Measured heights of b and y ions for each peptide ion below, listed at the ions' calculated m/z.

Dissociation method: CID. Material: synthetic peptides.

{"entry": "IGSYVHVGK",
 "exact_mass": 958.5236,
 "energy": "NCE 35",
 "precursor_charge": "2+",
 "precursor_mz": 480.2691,
 "ms2": [[147.113, 136, "y1"], [171.113, 250, "b2"], [204.134, 205, "y2"], [220.634, 23, "y4(2+)"], [258.145, 136, "b3"], [270.169, 45, "y5(2+)"], [303.203, 227, "y3"], [351.700, 114, "y6(2+)"], [378.706, 45, "b7(2+)"], [395.216, 886, "y7(2+)"], [407.216, 182, "b8(2+)"], [421.208, 91, "b4"], [423.727, 1000, "y8(2+)"], [440.262, 568, "y4"], [520.277, 136, "b5"], [539.330, 432, "y5"], [657.336, 273, "b6"], [702.393, 341, "y6"], [756.404, 273, "b7"], [789.425, 591, "y7"], [813.425, 227, "b8"], [846.447, 614, "y8"]]}

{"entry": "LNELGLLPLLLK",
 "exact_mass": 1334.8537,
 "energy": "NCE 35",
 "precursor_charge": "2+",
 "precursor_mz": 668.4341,
 "ms2": [[228.134, 90, "b2"], [260.197, 40, "y2"], [357.177, 210, "b3"], [373.281, 30, "y3"], [470.261, 220, "b4"], [527.282, 60, "b5"], [554.871, 20, "y10(2+)"], [583.418, 590, "y5"], [611.892, 50, "y11(2+)"], [640.366, 160, "b6"], [696.502, 520, "y6"], [753.451, 110, "b7"], [809.586, 200, "y7"], [866.607, 1000, "y8"], [963.587, 30, "b9"], [979.691, 300, "y9"], [1076.671, 70, "b10"], [1108.734, 200, "y10"], [1189.755, 60, "b11"]]}

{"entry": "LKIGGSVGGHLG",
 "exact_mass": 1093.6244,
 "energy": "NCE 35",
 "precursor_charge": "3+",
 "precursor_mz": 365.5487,
 "ms2": [[189.123, 20, "y2"], [220.616, 130, "y5(2+)"], [242.186, 100, "b2"], [270.150, 180, "y6(2+)"], [278.676, 20, "b6(2+)"], [313.666, 20, "y7(2+)"], [326.182, 20, "y3"], [328.211, 260, "b7(2+)"], [342.177, 30, "y8(2+)"], [356.721, 70, "b8(2+)"], [383.204, 80, "y4"], [427.230, 180, "y10(2+)"], [440.225, 1000, "y5"], [453.761, 40, "b10(2+)"], [469.313, 20, "b5"], [491.277, 170, "y11(2+)"], [510.303, 10, "b11(2+)"], [539.294, 50, "y6"], [556.345, 150, "b6"], [655.414, 40, "b7"]]}